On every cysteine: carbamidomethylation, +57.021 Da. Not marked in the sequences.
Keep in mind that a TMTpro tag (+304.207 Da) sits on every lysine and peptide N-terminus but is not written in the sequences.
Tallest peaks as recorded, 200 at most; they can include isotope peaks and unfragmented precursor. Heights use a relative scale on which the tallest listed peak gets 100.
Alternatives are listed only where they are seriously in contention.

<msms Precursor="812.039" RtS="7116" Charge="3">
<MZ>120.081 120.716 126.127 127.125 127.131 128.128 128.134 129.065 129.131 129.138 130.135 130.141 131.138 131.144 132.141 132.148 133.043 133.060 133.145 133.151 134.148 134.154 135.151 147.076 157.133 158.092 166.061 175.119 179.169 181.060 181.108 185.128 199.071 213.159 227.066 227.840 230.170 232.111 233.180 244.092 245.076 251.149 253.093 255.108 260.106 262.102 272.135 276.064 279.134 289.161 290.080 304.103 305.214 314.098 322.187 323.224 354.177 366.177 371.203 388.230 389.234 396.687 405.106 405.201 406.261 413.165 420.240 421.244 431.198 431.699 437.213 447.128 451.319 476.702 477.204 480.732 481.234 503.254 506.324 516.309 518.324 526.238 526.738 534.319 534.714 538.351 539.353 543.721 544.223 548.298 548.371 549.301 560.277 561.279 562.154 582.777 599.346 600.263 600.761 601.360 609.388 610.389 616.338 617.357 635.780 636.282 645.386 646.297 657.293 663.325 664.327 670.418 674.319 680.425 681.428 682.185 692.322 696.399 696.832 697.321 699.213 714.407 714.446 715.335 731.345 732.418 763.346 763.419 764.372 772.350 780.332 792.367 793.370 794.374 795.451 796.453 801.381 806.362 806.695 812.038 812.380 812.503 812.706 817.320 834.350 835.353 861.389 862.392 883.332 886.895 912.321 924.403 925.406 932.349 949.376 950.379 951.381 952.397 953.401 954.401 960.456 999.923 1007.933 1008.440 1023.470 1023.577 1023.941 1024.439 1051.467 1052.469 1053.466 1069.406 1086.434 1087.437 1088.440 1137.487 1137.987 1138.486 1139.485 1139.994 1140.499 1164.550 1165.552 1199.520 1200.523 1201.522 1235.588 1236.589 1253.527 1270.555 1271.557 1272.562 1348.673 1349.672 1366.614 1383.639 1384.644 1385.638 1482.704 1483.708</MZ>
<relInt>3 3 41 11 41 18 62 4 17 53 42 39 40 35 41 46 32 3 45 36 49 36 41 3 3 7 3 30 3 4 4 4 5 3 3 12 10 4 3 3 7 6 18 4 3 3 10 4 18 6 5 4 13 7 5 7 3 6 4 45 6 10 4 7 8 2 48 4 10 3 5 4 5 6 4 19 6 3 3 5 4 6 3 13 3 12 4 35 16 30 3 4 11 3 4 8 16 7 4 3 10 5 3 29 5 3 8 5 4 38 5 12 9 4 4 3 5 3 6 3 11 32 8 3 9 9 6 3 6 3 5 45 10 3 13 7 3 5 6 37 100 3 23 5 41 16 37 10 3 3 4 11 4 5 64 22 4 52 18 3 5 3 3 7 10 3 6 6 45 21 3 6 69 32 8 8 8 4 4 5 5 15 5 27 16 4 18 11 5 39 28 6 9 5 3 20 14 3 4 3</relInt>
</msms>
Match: N(deam)QDECVIALHDCNGDVNR (prob. 0.99)
Chemical formula: C91[13C]7H157N29[15N]2O37S2 | Share of listed intensity explained: 78% | Source protein: Ubiquitin-associated protein 2-like (UBAP2L, Q14157) | Organism: Homo sapiens
Fragment annotation: 126.127 tag reporter, 127.125 tag reporter, 127.131 tag reporter, 128.128 tag reporter, 128.134 tag reporter, 129.131 tag reporter, 129.138 tag reporter, 130.135 tag reporter, 130.141 tag reporter, 131.138 tag reporter, 131.144 tag reporter, 132.141 tag reporter, 132.148 tag reporter, 133.043 Imm-C(cam), 133.145 tag reporter, 133.151 tag reporter, 134.148 tag reporter, 134.154 tag reporter, 135.151 tag reporter, 157.133 internal IA-CO, 158.092 y1-NH3, 175.119 y1, 185.128 internal IA, 213.159 internal VI, 227.066 internal DE-H2O, 232.111 internal CV-CO, 244.092 internal QD, 245.076 internal DE, 251.149 internal LH, 253.093 internal HD, 260.106 internal CV, 272.135 y2-NH3, 276.064 internal DC, 289.161 y2, 290.080 internal EC, 305.214 whole tag, 322.187 internal ALH, 366.177 internal LHD, 371.203 y3-NH3, 388.230 y3, 389.234 y3 isotope, 405.106 internal DEC, 420.240 b1, 421.244 b1 isotope, 437.213 internal ALHD, 447.128 internal DCNG, 503.254 y4, 534.714 y9-H2O++, 543.721 y9++, 544.223 y9++ isotope, 548.298 b2, 549.301 b2 isotope, 560.277 y5, 561.279 y5 isotope, 600.263 y10++, 600.761 y10++ isotope, 635.780 y11++, 636.282 y11++ isotope, 646.297 b3-NH3, 657.293 y6-NH3, 663.325 b3, 664.327 b3 isotope, 674.319 y6, 692.322 y12++, 764.372 a4, 792.367 b4, 793.370 b4 isotope, 794.374 b4 2nd isotope, 806.362 precursor-NH3+++, 806.695 precursor-NH3+++ isotope, 812.038 precursor+++, 812.380 precursor+++ isotope, 817.320 y7-NH3, 834.350 y7, 835.353 y7 isotope, 924.403 a5, 925.406 a5 isotope, 932.349 y8-NH3, 949.376 y8, 950.379 y8 isotope, 951.381 y8 2nd isotope, 952.397 b5, 953.401 b5 isotope, 954.401 b5 2nd isotope, 1007.933 y17++, 1008.440 y17++ isotope, 1023.470 a6, 1023.941 b15++, 1024.439 b15++ isotope, 1051.467 b6, 1052.469 b6 isotope, 1053.466 b6 2nd isotope, 1069.406 y9-NH3, 1086.434 y9, 1087.437 y9 isotope, 1088.440 y9 2nd isotope, 1164.550 b7, 1165.552 b7 isotope, 1199.520 y10, 1200.523 y10 isotope, 1201.522 y10 2nd isotope, 1235.588 b8, 1236.589 b8 isotope, 1253.527 y11-NH3, 1270.555 y11, 1271.557 y11 isotope, 1272.562 y11 2nd isotope, 1348.673 b9, 1349.672 b9 isotope, 1366.614 y12-NH3, 1383.639 y12, 1384.644 y12 isotope, 1385.638 y12 2nd isotope, 1482.704 y13, 1483.708 y13 isotope

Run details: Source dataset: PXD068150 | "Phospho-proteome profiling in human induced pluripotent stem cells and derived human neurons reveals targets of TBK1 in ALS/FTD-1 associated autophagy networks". The sample analysed here came from Homo sapiens. The peptides come from proteins digested with trypsin. Precursor fragmentation: HCD.